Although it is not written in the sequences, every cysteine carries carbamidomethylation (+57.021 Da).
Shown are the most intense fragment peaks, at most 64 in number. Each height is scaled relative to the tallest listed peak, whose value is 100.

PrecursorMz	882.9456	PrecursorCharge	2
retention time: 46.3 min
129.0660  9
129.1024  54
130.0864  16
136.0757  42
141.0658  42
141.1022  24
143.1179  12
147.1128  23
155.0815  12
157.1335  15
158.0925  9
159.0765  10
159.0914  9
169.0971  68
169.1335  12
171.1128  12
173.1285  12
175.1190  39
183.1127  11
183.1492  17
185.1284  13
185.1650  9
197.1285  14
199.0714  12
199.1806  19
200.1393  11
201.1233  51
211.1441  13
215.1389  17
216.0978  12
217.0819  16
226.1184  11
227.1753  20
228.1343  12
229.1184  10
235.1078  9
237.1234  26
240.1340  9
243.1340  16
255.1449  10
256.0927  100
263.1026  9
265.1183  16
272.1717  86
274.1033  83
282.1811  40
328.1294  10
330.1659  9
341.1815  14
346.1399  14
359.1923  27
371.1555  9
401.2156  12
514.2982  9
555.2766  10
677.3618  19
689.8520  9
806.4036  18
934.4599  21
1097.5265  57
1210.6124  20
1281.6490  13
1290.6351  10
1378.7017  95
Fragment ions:
175.12 y1 +R
272.17 y2 +P
401.22 y3 +E
514.30 y4 +I
677.36 y5 +Y
806.40 y6 +E
934.46 y7 +Q
1097.53 y8 +Y
1210.61 y9 +I
1281.65 y10 +A
1378.70 y11 +P
689.85 y11++
159.08 b2 +GT
274.10 b3 +D
555.28 b6 +IPA
158.09 y1-NH3
255.14 y2-NH3
141.07 b2-H2O
256.09 b3-H2O
141.10 internal PA-CO
157.13 internal AI-CO
169.10 internal PA
183.15 internal IP-CO
185.13 internal AI
199.07 internal TD-H2O
201.12 internal DI-CO
211.14 internal IP
215.14 internal IE-CO
217.08 internal TD
229.12 internal DI
243.13 internal IE
282.18 internal IPA
330.17 internal TDI
136.08 imm Y
Match: GTDIPAIYQEYIEPR
Confidence: high, 99%
Next best: none found
Formula: C80H121N19O26
Calculated mass: 1763.8730 Da
Precursor mass error: +2.1 ppm
Bonds covered: 13 of 14
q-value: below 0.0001
Protein: Na(+)-translocating NADH-quinone reductase subunit C (nqrC, B6EIC5)
Residues: 59-73
Measured neutral mass: 1763.877 Da
Order not shown by the fragments: G1-T2

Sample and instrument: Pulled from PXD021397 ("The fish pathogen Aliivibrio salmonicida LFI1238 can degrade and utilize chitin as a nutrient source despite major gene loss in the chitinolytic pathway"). The sample originates from Aliivibrio salmonicida LFI1238. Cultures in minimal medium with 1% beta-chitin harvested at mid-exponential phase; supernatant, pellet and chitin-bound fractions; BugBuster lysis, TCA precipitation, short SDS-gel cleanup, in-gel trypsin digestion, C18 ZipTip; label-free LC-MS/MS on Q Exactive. The sample: strain: LFI1238; medium: minimal medium with 1% beta-chitin as sole carbon source; time: mid-exponential phase. The digestion used trypsin. How were the spectra acquired? On Q Exactive, using HCD.